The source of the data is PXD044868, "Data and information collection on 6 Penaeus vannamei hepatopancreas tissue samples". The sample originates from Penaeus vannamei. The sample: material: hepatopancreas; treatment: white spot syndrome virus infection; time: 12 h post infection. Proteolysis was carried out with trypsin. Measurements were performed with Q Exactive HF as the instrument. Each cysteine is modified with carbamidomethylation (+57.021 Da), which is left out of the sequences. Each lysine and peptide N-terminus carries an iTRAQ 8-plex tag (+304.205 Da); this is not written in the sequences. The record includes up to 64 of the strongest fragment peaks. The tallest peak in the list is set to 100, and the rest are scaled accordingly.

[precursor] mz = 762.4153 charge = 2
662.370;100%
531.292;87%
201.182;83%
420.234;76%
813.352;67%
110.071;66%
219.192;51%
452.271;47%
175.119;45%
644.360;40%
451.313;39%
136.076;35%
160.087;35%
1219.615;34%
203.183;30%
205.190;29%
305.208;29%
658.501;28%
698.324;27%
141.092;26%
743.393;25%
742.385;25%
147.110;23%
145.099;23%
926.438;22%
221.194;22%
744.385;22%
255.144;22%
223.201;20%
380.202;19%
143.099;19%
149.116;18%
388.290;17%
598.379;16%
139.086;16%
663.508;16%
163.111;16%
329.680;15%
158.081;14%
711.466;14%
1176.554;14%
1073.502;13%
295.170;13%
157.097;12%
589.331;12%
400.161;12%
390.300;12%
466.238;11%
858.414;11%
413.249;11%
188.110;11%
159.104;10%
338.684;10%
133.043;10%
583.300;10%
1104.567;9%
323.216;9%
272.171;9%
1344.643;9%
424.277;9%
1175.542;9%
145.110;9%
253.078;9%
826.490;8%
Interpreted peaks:
ion	m/z
y1 +K	451.31
y2 +F	598.38
y3 +I	711.47
y4 +D	826.49
y6 +YD	1104.57
b1 +D	420.23
b2 +Y	583.30
b3 +D	698.32
b4 +D	813.35
b5 +I	926.44
b6 +F	1073.50
imm. Y	136.08
whole tag	305.21
Possible peptides:
1. DYDDIFK (prob. 99%)
Mass error: +2.1 ppm
Share of listed intensity explained: 23%
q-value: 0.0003
Protein: phytanoyl-CoA dioxygenase (C7M84_004696, A0A423UAY7)
Location: 34-40
Residues whose order the peaks leave open: none